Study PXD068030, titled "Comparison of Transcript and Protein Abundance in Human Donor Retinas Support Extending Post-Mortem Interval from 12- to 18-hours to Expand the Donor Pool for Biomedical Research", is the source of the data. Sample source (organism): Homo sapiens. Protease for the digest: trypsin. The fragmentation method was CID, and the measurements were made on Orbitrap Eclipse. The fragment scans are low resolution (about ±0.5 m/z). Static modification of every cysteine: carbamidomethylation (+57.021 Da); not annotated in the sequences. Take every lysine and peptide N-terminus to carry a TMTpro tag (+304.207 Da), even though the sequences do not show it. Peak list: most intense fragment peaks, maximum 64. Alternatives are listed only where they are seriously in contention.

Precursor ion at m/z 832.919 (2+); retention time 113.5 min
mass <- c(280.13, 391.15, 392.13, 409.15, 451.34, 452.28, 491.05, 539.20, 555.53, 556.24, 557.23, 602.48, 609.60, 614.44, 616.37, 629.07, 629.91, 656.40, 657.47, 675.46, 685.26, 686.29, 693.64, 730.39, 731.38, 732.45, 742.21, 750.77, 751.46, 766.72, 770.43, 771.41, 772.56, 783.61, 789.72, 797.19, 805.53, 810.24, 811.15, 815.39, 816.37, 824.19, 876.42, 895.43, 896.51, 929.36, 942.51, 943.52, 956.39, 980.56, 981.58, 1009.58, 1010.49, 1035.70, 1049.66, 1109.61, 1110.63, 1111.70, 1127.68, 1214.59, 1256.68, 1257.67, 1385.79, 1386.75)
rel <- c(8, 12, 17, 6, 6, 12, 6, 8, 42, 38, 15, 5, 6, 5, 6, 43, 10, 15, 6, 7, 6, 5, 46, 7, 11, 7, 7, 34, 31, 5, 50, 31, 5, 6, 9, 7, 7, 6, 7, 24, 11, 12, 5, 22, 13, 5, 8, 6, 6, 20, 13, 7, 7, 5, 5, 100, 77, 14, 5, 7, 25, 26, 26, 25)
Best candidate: FGFNPLEFENF (99%)
Modified residues: only the fixed ones
Chemical formula: C75[13C]7H110N14[15N]2O21
Share of listed intensity explained: 55%
Cleavages seen: 7 of 10
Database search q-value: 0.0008
Protein: Laminin subunit alpha-5 (LAMA5, O15230)
Protein positions: 891-901
Species: Homo sapiens
Measured neutral mass: 1663.823 Da
Residues the ladder does not order: G2-F3, P5-L6, N10-F11
Peak annotations: 280.13 -> y2; 391.15 -> y3-H2O; 392.13 -> y3-NH3; 409.15 -> y3; 452.28 -> b1; 539.20 -> y4-NH3; 556.24 -> y4; 557.23 -> y4 M+1; 656.40 -> b3; 657.47 -> b3 M+1; 685.26 -> y5; 770.43 -> b4; 771.41 -> b4 M+1; 824.19 -> parent-H2O++; 895.43 -> y7; 896.51 -> y7 M+1; 980.56 -> b6; 981.58 -> b6 M+1; 1009.58 -> y8; 1109.61 -> b7; 1110.63 -> b7 M+1; 1256.68 -> b8; 1385.79 -> b9; 1386.75 -> b9 M+1